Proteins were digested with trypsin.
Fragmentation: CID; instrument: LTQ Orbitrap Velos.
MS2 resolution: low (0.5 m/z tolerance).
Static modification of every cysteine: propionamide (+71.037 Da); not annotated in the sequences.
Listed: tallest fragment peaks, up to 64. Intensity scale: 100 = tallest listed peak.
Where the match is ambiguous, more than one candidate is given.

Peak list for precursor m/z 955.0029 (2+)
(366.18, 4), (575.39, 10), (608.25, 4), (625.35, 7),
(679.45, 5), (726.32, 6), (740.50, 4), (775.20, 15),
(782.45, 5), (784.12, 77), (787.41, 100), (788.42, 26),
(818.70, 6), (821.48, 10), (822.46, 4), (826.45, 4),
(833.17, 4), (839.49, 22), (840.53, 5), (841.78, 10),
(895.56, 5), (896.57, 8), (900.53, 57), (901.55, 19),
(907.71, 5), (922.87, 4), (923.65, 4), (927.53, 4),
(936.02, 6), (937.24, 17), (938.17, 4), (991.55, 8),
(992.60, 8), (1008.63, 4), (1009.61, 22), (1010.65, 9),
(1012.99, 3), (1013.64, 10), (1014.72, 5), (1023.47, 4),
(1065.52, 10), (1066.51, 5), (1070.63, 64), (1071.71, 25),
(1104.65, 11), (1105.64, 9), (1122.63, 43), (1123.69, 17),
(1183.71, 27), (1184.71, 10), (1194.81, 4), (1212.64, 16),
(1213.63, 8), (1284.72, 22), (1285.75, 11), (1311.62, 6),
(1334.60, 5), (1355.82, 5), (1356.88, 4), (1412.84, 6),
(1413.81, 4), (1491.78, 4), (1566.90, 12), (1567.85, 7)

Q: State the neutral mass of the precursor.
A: Multiplying (m/z − 1.00728) by 2 gives a neutral mass of 1907.991 Da.

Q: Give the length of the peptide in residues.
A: A total of 19 residues.

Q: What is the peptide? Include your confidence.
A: AGVDPNATLGLLPDAEIDK (near certain)

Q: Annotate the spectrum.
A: 575.39 is y5, 608.25 is b7-NH3, 625.35 is b7, 726.32 is b8, 775.20 is y15-H2O²⁺, 784.12 is y15²⁺, 787.41 is y7, 788.42 is y7 isotope, 821.48 is b9-H2O, 839.49 is b9, 840.53 is b9 isotope, 841.78 is y16²⁺, 896.57 is b10, 900.53 is y8, 901.55 is y8 isotope, 991.55 is b11-H2O, 992.60 is b11-NH3, 1009.61 is b11, 1010.65 is b11 isotope, 1013.64 is y9, 1014.72 is y9 isotope, 1070.63 is y10, 1071.71 is y10 isotope, 1104.65 is b12-H2O, 1122.63 is b12, 1123.69 is b12 isotope, 1183.71 is y11, 1184.71 is y11 isotope, 1284.72 is y12, 1285.75 is y12 isotope, 1334.60 is b14, 1355.82 is y13, 1356.88 is y13 isotope, 1566.90 is y15, 1567.85 is y15 isotope

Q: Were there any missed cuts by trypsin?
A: No.

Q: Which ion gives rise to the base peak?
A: The peak at m/z 787.41 is the ion y7, which here means the last 7 residues (PDAEIDK), charge 1+.